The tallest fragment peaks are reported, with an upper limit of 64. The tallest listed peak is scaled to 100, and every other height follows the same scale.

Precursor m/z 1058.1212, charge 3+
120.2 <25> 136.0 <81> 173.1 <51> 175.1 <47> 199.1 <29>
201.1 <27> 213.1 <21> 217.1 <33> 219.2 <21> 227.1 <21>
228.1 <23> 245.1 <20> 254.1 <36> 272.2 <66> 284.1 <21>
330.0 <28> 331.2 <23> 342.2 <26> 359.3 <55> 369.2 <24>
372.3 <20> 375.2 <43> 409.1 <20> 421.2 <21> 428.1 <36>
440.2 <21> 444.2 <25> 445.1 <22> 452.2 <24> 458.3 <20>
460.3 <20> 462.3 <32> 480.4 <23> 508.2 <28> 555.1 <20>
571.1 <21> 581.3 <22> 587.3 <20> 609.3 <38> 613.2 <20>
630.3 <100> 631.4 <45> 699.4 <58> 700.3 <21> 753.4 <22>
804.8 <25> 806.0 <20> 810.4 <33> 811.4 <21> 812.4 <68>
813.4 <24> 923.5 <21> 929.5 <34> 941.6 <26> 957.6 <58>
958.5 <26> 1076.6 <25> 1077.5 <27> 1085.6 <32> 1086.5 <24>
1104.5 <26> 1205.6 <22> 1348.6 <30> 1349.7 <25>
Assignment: RPLLEGSGFFEDEDTS(+79.97)EGSELS(+79.97)PASSLR, possible; or RPLLEGSGFFEDEDT(+79.97)SEGSELS(+79.97)PASSLR, possible; or RPLLEGSGFFEDEDTSEGS(+79.97)ELS(+79.97)PASSLR, unlikely
Source protein: Pecanex-like protein 3 (Pcnx3, Q8VI59)
Fragment assignments (top candidate):
630.3  y_6
812.4  y_8-98
957.6  b_9
699.4  y_7-98
175.1  y_1
631.4  y_6+i
375.2  y_3
609.3  b_5
254.1  b_2
929.5  a_9
810.4  b_8
1085.6  y_11-98
462.3  y_4
1348.6  b_12
1104.5  b_10
958.5  b_9+i
1349.7  b_12+i
444.2  y_4-18
813.4  y_8-98+i
1086.5  y_11-98+i
480.4  b_4
581.3  a_5
753.4  b_7
811.4  b_8+i
700.3  y_7-98+i
613.2  y_6-17

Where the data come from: Species: Mus musculus. Source instrument: Orbitrap Fusion Lumos. Low-resolution MS/MS; allow 0.5 m/z on fragment masses.